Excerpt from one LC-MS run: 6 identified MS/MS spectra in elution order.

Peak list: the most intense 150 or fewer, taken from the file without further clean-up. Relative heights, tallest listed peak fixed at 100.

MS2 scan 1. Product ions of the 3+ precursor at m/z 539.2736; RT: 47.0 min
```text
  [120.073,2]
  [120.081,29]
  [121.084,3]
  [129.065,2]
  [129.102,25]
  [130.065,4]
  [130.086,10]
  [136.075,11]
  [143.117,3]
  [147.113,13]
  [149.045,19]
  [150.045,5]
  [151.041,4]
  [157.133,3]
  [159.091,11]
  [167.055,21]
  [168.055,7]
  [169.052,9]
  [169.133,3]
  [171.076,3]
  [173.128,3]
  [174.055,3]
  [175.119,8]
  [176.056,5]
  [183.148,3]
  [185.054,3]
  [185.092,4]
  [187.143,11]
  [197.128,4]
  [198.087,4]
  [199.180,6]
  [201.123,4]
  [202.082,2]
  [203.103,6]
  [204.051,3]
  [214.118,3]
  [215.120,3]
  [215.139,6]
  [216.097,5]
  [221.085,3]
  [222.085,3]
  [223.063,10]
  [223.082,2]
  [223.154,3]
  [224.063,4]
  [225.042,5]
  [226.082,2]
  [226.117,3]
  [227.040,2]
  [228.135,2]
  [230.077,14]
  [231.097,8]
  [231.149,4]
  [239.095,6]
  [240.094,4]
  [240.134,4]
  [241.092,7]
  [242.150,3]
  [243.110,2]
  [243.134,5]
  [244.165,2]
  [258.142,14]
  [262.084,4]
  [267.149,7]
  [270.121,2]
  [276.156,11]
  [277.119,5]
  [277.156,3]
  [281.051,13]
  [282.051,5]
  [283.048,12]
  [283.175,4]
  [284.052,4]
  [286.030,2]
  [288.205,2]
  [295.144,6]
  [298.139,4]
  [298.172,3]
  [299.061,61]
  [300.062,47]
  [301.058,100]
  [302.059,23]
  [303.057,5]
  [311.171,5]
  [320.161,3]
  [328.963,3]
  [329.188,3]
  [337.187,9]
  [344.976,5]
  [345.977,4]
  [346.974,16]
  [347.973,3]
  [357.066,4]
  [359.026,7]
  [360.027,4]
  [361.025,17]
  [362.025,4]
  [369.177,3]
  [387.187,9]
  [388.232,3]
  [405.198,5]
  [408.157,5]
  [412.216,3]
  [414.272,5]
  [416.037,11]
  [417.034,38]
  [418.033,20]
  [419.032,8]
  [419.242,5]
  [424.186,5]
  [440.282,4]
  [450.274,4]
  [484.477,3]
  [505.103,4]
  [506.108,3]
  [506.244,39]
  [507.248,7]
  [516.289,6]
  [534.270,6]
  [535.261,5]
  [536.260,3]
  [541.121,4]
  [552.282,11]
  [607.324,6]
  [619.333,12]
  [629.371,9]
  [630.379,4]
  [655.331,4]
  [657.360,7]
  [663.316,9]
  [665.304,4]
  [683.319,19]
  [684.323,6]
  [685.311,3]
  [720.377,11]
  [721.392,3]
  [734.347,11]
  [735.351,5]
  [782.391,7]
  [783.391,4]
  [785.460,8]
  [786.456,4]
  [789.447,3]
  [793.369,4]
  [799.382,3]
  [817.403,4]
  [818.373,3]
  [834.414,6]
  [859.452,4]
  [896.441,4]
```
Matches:
* KFFEMVNTITEEK | 0.99
Fragment assignments:
mz,ion
120.08,imm(F)
121.08,imm(F) M+1
129.10,y1-H2O
130.09,y1-NH3
147.11,y1
203.10,y3^2
258.14,y2-H2O
276.16,y2
387.19,y3-H2O
405.20,y3
408.16,internal FEM
424.19,internal FFE
506.24,y4
507.25,y4 M+1
534.27,b4-H2O
535.26,b4-NH3
536.26,b4-NH3 M+1
552.28,b4
619.33,y5
655.33,a5
683.32,b5
684.32,b5 M+1
720.38,y6
782.39,b6
783.39,b6 M+1
834.41,y7
896.44,b7

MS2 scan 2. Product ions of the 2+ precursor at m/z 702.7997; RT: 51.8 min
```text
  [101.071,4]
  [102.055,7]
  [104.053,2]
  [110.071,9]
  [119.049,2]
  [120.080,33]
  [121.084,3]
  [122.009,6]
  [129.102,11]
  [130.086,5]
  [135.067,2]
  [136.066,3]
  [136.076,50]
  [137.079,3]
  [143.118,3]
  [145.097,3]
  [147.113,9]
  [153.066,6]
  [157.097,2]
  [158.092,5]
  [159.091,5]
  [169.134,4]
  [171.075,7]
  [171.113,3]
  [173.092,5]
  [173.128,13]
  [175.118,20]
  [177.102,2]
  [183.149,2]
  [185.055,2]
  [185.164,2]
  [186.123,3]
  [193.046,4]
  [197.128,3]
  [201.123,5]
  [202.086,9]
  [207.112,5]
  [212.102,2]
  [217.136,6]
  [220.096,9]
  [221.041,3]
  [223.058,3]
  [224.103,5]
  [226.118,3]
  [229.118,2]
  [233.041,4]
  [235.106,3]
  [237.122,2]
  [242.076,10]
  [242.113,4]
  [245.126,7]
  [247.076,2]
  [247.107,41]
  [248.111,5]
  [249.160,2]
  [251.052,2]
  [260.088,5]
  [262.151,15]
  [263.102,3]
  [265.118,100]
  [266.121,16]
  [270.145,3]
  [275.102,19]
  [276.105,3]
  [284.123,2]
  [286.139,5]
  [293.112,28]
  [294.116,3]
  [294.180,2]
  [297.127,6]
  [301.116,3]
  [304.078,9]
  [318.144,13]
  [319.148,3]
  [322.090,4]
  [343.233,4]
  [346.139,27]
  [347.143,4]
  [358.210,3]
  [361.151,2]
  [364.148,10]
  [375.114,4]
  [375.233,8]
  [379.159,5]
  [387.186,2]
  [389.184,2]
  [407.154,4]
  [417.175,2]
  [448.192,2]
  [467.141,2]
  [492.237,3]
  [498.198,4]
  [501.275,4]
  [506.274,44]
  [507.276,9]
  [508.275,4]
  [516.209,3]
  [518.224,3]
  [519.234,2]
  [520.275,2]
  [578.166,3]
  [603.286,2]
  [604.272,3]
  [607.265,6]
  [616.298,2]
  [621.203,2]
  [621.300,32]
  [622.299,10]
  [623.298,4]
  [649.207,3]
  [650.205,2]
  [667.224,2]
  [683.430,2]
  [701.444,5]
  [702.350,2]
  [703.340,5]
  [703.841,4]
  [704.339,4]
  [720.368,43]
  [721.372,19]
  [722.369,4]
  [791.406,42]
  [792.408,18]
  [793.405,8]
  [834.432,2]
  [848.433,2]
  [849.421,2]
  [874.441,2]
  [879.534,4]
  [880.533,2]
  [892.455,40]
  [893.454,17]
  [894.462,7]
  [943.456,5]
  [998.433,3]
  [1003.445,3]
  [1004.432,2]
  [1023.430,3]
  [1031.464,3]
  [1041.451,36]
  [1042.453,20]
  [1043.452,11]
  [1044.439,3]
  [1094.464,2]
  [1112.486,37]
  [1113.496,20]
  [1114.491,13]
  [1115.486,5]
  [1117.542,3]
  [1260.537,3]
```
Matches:
* EYAC[+45.9877]TAVDMISR | 0.90
Fragment assignments:
mz,ion
102.06,a1
104.05,imm(M)
136.08,imm(Y)
137.08,imm(Y) M+1
143.12,internal AV-CO
145.10,internal TA-CO
158.09,y1-NH3
171.11,internal AV
173.09,internal TA
173.13,internal IS-CO
175.12,y1
193.05,internal AC[+45.9877]-CO
201.12,internal IS
207.11,internal YA-CO
221.04,internal AC[+45.9877]
223.06,internal C[+45.9877]T-CO
233.04,internal C[+45.9877]T-H2O
235.11,internal YA
245.13,y2-NH3
247.08,internal DM
251.05,internal C[+45.9877]T
262.15,y2
265.12,a2
266.12,a2 M+1
275.10,b2-H2O
276.11,b2-H2O M+1
286.14,internal AVD
293.11,b2
294.12,b2 M+1
304.08,internal AC[+45.9877]T-H2O
322.09,internal AC[+45.9877]T
346.14,b3-H2O
347.14,b3-H2O M+1
358.21,y3-NH3
364.15,b3
375.23,y3
387.19,internal TAVD
506.27,y4
507.28,y4 M+1
508.28,y4 M+2
603.29,y5-H2O
604.27,y5-NH3
621.30,y5
622.30,y5 M+1
623.30,y5 M+2
667.22,b6-H2O
720.37,y6
721.37,y6 M+1
722.37,y6 M+2
791.41,y7
792.41,y7 M+1
793.41,y7 M+2
874.44,y8-H2O
892.46,y8
893.45,y8 M+1
894.46,y8 M+2
1023.43,y9-H2O
1041.45,y9
1042.45,y9 M+1
1043.45,y9 M+2
1112.49,y10
1113.50,y10 M+1
1114.49,y10 M+2
1115.49,y10 M+3

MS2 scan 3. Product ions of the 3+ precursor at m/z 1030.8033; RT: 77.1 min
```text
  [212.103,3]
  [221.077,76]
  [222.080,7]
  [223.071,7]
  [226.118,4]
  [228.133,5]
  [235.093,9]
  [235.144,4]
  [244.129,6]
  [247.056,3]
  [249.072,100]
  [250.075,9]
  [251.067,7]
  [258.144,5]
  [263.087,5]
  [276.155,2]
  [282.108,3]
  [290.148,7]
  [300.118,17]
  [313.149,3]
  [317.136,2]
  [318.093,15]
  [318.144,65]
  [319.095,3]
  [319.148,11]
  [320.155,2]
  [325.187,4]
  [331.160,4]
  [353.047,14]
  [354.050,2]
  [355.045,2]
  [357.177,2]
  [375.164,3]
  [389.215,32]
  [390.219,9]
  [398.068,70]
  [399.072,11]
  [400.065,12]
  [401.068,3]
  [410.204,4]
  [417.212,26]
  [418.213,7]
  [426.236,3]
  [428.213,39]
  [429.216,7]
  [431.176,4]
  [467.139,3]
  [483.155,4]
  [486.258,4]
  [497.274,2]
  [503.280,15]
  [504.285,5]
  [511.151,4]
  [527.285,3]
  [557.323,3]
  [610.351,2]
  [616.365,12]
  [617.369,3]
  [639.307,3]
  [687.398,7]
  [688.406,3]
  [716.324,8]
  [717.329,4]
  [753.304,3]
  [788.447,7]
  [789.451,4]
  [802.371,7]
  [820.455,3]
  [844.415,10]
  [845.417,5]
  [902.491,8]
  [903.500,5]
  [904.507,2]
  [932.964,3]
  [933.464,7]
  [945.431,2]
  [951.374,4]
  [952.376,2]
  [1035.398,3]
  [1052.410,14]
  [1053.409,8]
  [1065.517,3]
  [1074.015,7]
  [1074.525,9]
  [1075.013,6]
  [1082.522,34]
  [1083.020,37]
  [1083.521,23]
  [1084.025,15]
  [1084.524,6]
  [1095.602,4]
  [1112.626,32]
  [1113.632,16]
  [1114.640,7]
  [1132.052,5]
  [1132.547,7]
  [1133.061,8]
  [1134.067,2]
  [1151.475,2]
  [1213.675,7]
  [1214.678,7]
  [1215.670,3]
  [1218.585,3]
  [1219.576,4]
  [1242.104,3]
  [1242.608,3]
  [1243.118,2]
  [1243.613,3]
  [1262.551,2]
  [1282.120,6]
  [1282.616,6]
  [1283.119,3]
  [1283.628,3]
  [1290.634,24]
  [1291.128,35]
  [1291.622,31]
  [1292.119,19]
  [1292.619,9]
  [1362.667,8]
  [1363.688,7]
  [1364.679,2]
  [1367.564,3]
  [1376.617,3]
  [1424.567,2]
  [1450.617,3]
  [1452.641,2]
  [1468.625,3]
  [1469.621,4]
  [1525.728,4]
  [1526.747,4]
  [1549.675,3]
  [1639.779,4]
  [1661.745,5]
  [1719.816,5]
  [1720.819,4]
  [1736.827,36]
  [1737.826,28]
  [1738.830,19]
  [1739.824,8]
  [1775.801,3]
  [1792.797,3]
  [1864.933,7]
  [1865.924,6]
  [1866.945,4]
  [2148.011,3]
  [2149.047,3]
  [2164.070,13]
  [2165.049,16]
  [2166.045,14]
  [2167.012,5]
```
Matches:
* C[+45.9877]VC[+45.9877]LPGYVPSDKPNYC[+45.9877]TPLNTALNLEK | 0.90
Fragment assignments:
mz,ion
212.10,internal PN
221.08,a2
222.08,a2 M+1
228.13,internal LN
235.09,internal C[+45.9877]L-CO
244.13,internal DK
249.07,b2
250.08,b2 M+1
258.14,y2-H2O
263.09,internal C[+45.9877]L
276.16,y2
282.11,internal PSD-H2O
300.12,internal PSD
313.15,internal SDK-H2O
318.14,internal PGY
319.15,internal PGY M+1
320.16,internal PGY M+2
325.19,internal PLN
331.16,internal SDK
357.18,internal NLE
375.16,internal PNY
398.07,b3
399.07,b3 M+1
417.21,internal PGYV
418.21,internal PGYV M+1
426.24,internal TPLN
428.21,internal PSDK
429.22,internal PSDK M+1
483.16,a4
486.26,y4-NH3
497.27,internal PLNTA
503.28,y4
504.29,y4 M+1
511.15,b4
610.35,internal PLNTAL
616.37,y5
617.37,y5 M+1
639.31,internal PSDKPN
687.40,y6
688.41,y6 M+1
788.45,y7
789.45,y7 M+1
902.49,y8
903.50,y8 M+1
904.51,y8 M+2
932.96,y16^2
1074.02,y19-NH3^2
1074.53,y19-NH3^2 M+1
1082.52,y19^2
1083.02,y19^2 M+1
1083.52,y19^2 M+2
1084.03,y19^2 M+3
1095.60,y10-NH3
1112.63,y10
1113.63,y10 M+1
1114.64,y10 M+2
1132.05,y20^2
1132.55,y20^2 M+1
1213.68,y11
1214.68,y11 M+1
1215.67,y11 M+2
1242.10,y22^2
1242.61,y22^2 M+1
1243.12,y22^2 M+2
1243.61,y22^2 M+3
1282.12,y23-NH3^2
1282.62,y23-NH3^2 M+1
1283.12,y23-NH3^2 M+2
1283.63,y23-NH3^2 M+3
1362.67,y12
1525.73,y13
1639.78,y14
1719.82,y15-NH3
1720.82,y15-NH3 M+1
1736.83,y15
1737.83,y15 M+1
1738.83,y15 M+2
1739.82,y15 M+3
1864.93,y16
1865.92,y16 M+1

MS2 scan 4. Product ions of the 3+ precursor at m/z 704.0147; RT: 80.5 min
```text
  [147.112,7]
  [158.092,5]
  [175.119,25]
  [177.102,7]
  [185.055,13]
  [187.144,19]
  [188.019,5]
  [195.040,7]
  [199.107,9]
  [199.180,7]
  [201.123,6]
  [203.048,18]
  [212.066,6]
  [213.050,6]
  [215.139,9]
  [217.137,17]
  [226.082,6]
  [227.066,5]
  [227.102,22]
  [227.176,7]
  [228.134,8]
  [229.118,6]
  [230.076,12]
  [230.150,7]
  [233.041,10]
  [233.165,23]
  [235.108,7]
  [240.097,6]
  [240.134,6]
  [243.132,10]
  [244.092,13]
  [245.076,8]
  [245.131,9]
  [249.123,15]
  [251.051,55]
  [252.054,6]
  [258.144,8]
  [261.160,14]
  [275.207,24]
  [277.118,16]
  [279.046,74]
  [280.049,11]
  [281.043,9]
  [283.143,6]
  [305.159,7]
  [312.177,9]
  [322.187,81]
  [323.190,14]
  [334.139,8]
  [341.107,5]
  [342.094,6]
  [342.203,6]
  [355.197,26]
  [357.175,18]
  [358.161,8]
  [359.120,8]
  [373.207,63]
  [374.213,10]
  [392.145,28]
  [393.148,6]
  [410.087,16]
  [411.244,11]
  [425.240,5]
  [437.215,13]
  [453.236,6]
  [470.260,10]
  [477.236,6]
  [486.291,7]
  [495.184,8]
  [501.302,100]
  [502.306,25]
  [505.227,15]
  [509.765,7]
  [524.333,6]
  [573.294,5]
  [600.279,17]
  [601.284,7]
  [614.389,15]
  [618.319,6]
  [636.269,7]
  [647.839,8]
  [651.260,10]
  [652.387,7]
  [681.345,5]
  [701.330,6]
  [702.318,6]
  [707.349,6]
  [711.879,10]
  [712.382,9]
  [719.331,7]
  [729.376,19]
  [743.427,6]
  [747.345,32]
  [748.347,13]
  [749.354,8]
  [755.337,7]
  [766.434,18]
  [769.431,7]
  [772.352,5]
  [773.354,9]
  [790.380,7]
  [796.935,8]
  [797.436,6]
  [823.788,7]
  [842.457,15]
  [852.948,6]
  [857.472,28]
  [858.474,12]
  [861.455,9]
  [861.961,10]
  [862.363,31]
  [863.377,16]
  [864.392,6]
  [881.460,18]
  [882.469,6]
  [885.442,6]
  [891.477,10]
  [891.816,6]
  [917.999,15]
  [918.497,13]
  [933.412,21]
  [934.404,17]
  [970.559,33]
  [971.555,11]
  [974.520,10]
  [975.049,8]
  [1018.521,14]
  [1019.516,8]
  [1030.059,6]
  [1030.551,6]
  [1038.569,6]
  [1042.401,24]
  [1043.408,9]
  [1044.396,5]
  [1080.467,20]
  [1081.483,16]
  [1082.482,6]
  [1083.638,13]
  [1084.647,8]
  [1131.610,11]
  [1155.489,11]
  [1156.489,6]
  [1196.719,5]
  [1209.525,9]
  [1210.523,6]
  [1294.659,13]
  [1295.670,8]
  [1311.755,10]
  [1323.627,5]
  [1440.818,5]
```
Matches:
* C[+45.9877]EMLFEDLLLNEIPEKK | 0.90
Fragment assignments:
mz,ion
147.11,y1
251.05,a2
252.05,a2 M+1
275.21,y2
279.05,b2
280.05,b2 M+1
342.20,internal DLL
355.20,internal PEK
357.18,internal LNE
358.16,internal EDL
392.15,internal FED
393.15,internal FED M+1
410.09,b3
470.26,internal LLNE
501.30,y4
502.31,y4 M+1
505.23,internal LFED
614.39,y5
743.43,y6
842.46,y14-NH3^2
857.47,y7
858.47,y7 M+1
970.56,y8
971.56,y8 M+1
1083.64,y9
1084.65,y9 M+1
1196.72,y10
1311.76,y11
Likely interfering peptide: LFTDGNAALEFADFYDFR/3 at m/z 704.66, with y1 175.12, b2 261.16, y2 322.19, y3 437.22, b4 477.24, y4 600.28, b7 719.33, y5 747.35, y7 933.41, y9 1209.53

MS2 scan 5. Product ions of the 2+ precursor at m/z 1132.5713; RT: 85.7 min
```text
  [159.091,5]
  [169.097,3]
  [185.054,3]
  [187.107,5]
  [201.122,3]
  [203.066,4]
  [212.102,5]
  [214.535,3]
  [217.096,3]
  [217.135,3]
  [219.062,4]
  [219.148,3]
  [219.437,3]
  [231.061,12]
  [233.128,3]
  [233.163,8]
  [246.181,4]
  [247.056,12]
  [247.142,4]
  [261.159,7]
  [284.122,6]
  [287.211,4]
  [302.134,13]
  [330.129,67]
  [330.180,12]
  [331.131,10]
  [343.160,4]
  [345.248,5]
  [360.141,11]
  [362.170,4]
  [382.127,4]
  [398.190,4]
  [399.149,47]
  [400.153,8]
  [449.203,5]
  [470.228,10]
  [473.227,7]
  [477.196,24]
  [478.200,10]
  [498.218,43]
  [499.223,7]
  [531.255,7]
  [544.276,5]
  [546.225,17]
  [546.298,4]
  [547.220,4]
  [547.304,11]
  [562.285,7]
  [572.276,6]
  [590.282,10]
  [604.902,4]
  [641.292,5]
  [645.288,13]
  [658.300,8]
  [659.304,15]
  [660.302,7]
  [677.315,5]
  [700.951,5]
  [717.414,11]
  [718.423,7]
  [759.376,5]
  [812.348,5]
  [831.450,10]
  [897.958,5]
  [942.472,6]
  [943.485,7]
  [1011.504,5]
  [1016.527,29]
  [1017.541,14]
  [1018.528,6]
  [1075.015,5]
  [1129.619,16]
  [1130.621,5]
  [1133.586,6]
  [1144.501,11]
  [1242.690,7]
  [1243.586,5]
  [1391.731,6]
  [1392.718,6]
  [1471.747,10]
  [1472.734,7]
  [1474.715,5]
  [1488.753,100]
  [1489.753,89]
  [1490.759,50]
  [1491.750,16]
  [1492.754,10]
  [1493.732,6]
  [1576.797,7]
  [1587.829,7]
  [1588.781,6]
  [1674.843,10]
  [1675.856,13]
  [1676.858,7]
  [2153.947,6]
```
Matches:
* DDVFLSVPC[+45.9877]ILGQNGISDVVK | 0.90
Fragment assignments:
mz,ion
169.10,internal SV-H2O
187.11,internal SV
201.12,internal LS
203.07,a2
219.06,internal PC[+45.9877]-CO
219.15,internal VF-CO
231.06,b2
233.16,internal FL-CO
246.18,y2
247.06,internal PC[+45.9877]
247.14,internal VF
261.16,internal FL
302.13,a3
330.13,b3
331.13,b3 M+1
345.25,y3
360.14,internal PC[+45.9877]I
362.17,internal DVF
449.20,a4
473.23,internal PC[+45.9877]IL
477.20,b4
478.20,b4 M+1
547.30,y5
562.29,a5
572.28,b5-H2O
590.28,b5
658.30,internal PC[+45.9877]ILGQ
659.30,b6-H2O
660.30,b6-H2O M+1
677.32,b6
717.41,y7
718.42,y7 M+1
831.45,y8
942.47,y9-NH3
1016.53,y10
1129.62,y11
1130.62,y11 M+1
1242.69,y12
1471.75,y14-NH3
1488.75,y14
1489.75,y14 M+1
1490.76,y14 M+2
1491.75,y14 M+3
1587.83,y15
1674.84,y16
1675.86,y16 M+1
1676.86,y16 M+2

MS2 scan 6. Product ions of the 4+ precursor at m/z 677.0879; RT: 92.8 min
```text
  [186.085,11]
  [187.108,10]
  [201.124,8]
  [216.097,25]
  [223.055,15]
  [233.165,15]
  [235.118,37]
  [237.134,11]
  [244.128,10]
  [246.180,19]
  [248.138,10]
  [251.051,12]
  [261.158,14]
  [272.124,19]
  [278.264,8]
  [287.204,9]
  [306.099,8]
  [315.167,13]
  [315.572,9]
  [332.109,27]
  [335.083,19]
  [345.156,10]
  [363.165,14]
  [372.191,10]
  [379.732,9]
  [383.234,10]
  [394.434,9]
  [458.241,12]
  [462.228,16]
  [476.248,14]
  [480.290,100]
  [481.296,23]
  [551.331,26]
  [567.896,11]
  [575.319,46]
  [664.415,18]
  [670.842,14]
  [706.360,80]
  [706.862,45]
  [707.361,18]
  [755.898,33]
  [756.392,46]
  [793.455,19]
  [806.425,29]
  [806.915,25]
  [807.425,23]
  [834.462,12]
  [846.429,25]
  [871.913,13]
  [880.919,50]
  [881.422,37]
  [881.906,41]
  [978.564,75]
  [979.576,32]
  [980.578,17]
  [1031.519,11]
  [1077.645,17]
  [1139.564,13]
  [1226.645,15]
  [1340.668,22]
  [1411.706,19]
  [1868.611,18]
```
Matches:
* VSQFLVDGVC[+45.9877]TVANC[+45.9877]VGKELAPHVK | 0.90
Fragment assignments:
mz,ion
186.09,internal AN
187.11,b2
201.12,internal TV
216.10,internal SQ
223.06,internal C[+45.9877]T-CO
233.17,internal FL-CO
235.12,internal PH
237.13,internal HV
246.18,y2
251.05,internal C[+45.9877]T
261.16,internal FL
272.12,internal VDG
315.17,b3
335.08,internal ANC[+45.9877]
345.16,internal SQF-H2O
363.17,internal SQF
383.23,y3
462.23,b4
476.25,internal SQFL
480.29,y4
481.30,y4 M+1
551.33,y5
575.32,b5
664.42,y6
670.84,y12^2
706.36,y13^2
706.86,y13^2 M+1
707.36,y13^2 M+2
755.90,y14^2
793.46,y7
806.43,y15^2
846.43,b8
871.91,y16-H2O^2
880.92,y16^2
881.42,y16^2 M+1
978.56,y9
979.58,y9 M+1
980.58,y9 M+2
1077.65,y10
1226.65,y11
1340.67,y12
1411.71,y13

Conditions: Source species: Canis lupus familiaris. Recorded for this sample: strain: MDCK; material: cells; genotype: FLAG-tagged ASK1 stable expression with tetracycline-inducible Scrib shRNA; extract: biotin switch, anti-FLAG immunoprecipitation of ASK1, trypsin digest. Proteins were subjected to digestion with trypsin. The mass spectrometer used for acquisition was Q Exactive.